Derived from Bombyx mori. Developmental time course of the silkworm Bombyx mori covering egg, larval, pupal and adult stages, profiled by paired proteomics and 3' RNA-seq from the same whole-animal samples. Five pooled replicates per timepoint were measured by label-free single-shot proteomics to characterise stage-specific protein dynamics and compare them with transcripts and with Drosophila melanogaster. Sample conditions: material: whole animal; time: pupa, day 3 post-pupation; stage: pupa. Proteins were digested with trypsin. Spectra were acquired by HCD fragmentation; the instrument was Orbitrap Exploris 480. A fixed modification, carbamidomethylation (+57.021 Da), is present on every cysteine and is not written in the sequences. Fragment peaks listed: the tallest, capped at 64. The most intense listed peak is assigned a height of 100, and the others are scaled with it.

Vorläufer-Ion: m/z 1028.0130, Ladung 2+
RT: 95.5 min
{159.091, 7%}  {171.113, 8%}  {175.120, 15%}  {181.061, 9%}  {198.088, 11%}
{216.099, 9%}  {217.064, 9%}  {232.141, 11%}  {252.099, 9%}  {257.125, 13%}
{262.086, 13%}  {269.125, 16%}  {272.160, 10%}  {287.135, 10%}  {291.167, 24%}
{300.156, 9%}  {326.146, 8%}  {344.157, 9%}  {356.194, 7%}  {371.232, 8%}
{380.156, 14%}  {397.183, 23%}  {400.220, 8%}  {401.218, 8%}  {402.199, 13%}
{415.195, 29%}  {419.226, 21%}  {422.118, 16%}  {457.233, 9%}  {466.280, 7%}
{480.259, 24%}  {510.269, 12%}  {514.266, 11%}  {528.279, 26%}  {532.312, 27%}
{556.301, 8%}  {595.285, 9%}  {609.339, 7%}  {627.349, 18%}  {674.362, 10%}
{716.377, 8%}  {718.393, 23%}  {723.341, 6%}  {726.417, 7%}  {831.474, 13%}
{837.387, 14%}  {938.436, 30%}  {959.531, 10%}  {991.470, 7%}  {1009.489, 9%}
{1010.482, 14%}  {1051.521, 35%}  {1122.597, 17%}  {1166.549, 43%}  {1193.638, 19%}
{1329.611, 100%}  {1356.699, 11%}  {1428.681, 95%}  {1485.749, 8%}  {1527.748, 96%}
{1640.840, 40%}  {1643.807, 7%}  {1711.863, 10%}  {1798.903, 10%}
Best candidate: GAQSAIVVYDITNQDTFGR (prob. 99%)
Modified residues: none
Monoisotopic mass: 2054.0069 Da
Precursor mass error: +2.2 ppm
Backbone bonds with an ion: 15 of 18
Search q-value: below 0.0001
Protein's organism: Bombyx mori
Residues the ladder does not order: G1-Q3, T16-F17
Annotation:
y1	175.120
internal QS-18	198.088
internal QS	216.099
y2	232.141
b3	257.125
internal AQS-18	269.125
internal SAI	272.160
internal AQS	287.135
b4-18	326.146
b4	344.157
internal SAIV	371.232
b5-18	397.183
internal QSAI	400.220
b5	415.195
y4	480.259
b6-18	510.269
b6	528.279
y5	595.285
b7-18	609.339
b7	627.349
y6	723.341
b8	726.417
y7	837.387
y8	938.436
y9	1051.521
y10	1166.549
y11	1329.611
y12	1428.681
y13	1527.748
y14	1640.840
y15	1711.863
y16	1798.903
Likely also present: M[Oxidation]NCM[Oxidation]EYAYQLWLQGSK [z=2] - b2 262.086, y3 291.167, y4 419.226, b3 422.118, y5 532.312, y6 718.393, y7 831.474, y8 959.531, y9 1122.597, y10 1193.638, y11 1356.699, y12 1485.749